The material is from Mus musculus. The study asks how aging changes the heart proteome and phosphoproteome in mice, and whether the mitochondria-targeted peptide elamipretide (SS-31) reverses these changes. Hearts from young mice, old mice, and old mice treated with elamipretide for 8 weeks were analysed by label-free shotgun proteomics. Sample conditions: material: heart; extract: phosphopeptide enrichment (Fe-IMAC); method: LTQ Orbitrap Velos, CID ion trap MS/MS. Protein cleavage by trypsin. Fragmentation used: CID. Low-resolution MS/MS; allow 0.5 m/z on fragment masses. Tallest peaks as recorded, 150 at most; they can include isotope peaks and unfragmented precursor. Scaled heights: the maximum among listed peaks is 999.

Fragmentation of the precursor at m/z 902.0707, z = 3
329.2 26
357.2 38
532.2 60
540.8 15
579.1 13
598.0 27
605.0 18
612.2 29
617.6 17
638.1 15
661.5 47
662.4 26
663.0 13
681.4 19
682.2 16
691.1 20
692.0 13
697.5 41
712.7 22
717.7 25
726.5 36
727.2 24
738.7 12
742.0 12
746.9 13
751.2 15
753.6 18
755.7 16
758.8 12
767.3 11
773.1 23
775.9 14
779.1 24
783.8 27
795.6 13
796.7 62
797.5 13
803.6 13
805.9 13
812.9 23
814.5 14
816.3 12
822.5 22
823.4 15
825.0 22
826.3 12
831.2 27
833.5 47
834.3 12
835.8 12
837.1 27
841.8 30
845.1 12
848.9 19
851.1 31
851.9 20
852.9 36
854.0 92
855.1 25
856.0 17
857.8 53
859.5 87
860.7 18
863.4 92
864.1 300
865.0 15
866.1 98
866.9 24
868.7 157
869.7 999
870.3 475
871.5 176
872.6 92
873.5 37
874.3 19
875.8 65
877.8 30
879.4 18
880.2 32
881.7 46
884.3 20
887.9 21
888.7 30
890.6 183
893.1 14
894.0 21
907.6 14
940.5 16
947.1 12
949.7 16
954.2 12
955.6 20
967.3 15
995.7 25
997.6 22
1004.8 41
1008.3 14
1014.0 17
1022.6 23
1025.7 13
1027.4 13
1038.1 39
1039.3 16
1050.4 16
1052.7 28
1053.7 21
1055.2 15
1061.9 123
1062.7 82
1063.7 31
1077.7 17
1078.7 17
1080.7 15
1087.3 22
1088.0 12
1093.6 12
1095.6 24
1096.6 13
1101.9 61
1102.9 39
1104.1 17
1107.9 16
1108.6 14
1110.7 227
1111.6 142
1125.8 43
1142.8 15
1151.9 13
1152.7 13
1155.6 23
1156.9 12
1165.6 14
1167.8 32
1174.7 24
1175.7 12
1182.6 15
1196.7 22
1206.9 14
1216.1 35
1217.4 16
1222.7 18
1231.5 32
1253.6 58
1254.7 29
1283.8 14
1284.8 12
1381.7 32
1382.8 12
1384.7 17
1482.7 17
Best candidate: (+42.01)-SNLKPDVEHC(+57.02)TGAGTGS(+79.97)PLEEEVR
Match confidence: 95%
Could also be: none close
Modifications: acetylation on the N-terminus, carbamidomethylation on C10 and phosphorylation on S17 | Order taken from the database: N2-L3, P5-D6, V7-E8, H9-T11, G12-A13, G16-S17, P18-L19, V23-R24
Fragment annotation: 661.5 = y5, 871.5 = y7, 1095.6 = y9, 1196.7 = y10, 1253.6 = y11, 1381.7 = y13, 890.6 = y16 2+, 1110.7 = y20 2+, 1174.7 = y21 2+, 859.5 = y23 3+, 357.2 = b3, 697.5 = b6, 726.5 = b13 2+, 1022.6 = b19 2+, 1216.1 = b22 2+, 997.6 = y9-H3PO4, 1155.6 = y11-H3PO4, 773.1 = y15-H3PO4 2+, 1125.8 = y21-H3PO4 2+, 868.7 = b17-H3PO4 2+, 1038.1 = b20-H3PO4 2+, 1061.9 = y20-H3PO4 2+ or y19 2+, 869.7 = prec-H3PO4 3+, 872.6 = y7 isotope, 1096.6 = y9 isotope, 1254.7 = y11 isotope, 1382.8 = y13 isotope